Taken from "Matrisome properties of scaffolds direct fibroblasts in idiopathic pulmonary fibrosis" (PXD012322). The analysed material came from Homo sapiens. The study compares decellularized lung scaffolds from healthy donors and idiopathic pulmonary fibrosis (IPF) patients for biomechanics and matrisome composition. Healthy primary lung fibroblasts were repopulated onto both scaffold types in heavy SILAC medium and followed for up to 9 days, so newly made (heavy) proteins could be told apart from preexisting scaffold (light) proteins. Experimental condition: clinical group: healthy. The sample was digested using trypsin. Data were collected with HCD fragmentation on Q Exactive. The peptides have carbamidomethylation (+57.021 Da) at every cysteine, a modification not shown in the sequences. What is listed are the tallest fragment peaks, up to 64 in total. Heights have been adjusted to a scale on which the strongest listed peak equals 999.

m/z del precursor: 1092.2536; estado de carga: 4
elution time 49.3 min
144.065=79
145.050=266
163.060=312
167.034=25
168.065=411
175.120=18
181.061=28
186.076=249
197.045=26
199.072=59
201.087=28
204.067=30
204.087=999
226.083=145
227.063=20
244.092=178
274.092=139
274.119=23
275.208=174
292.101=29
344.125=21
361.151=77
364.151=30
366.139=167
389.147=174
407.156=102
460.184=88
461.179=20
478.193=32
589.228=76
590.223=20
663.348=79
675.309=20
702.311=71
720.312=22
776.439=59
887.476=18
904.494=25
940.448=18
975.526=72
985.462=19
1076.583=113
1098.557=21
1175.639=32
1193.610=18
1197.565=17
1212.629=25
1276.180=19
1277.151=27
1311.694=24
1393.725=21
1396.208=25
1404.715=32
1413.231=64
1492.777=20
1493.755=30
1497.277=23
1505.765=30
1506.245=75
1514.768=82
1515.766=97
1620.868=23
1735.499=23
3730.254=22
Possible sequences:
1. ENYAELLEDAFLKNVTAQICIDKK, glycosylated (about 1541 Da of glycan, composition uncertain)	90%
Precursor neutral mass: 4364.985 Da
Fragment ions: {"144.065": "HexNAc fragment", "168.065": "HexNAc-2H2O", "186.076": "HexNAc-H2O", "201.087": "int AE", "204.087": "HexNAc", "226.083": "b_2-18", "227.063": "b_2-17", "244.092": "b_2", "275.208": "y_2", "364.151": "int YAE", "366.139": "HexHexNAc", "389.147": "b_3-18", "407.156": "b_3", "460.184": "b_4-18", "478.193": "b_4", "589.228": "b_5-18", "663.348": "y_5", "702.311": "b_6-18", "720.312": "b_6", "776.439": "y_6", "887.476": "y_7-17", "904.494": "y_7", "975.526": "y_8", "1076.583": "y_9", "1175.639": "y_10", "1413.231": "Y0(2+)", "1514.768": "Y1(2+)"}